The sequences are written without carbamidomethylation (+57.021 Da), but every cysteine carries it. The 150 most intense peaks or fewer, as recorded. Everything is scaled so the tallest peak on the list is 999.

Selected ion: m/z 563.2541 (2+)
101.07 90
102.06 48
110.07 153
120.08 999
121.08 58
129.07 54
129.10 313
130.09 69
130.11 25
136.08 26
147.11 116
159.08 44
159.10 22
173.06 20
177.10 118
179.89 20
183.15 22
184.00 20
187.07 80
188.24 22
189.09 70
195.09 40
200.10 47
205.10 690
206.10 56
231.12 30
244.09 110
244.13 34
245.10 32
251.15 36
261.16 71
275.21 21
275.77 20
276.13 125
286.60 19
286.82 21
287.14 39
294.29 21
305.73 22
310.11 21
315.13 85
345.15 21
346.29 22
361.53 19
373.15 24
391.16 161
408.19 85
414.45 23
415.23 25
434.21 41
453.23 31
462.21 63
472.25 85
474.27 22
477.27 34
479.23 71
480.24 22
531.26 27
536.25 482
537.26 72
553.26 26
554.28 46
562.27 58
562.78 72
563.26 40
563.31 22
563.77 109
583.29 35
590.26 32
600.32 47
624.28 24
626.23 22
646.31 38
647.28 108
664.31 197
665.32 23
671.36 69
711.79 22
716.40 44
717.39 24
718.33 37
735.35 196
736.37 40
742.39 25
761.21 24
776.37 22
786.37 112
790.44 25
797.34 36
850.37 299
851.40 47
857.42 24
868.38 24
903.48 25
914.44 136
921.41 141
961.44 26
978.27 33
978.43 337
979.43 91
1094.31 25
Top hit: FGADAQGAM(ox)NK [99%]
Calculated mass: 1124.4921 Da
Precursor error: +1.4 ppm
Matched intensity: 71%
Bonds covered: 10 of 10
Organism: Homo sapiens
Neutral mass: 1124.494 Da
Residues whose order the peaks leave open: none
Marked peaks: 101.07 immonium Q, 120.08 immonium F, 121.08 immonium F isotope, 129.07 GA internal, 129.10 y1-H2O+, 130.09 y1-NH3+, 130.11 y1-H2O+ isotope, 147.11 y1+, 159.08 AD-CO internal, 177.10 a2+, 187.07 AD internal, 200.10 AQ internal, 205.10 b2+, 206.10 b2+ isotope, 244.09 GAD internal, 244.13 y2-NH3+, 261.16 y2+, 276.13 b3+, 373.15 b4-H2O+, 391.16 b4+, 408.19 y3+, 415.23 y4-CH4SO+, 472.25 y5-CH4SO+, 531.26 prec-CH4SO++, 536.25 y5+, 563.26 prec++, 590.26 b6+, 647.28 b7+, 664.31 y6+, 665.32 y6+ isotope, 735.35 y7+, 786.37 y8-CH4SO+, 850.37 y8+, 914.44 y10-CH4SO+, 921.41 y9+, 978.43 y10+, 979.43 y10+ isotope

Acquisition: Organism: Homo sapiens. The data were collected using HCD fragmentation.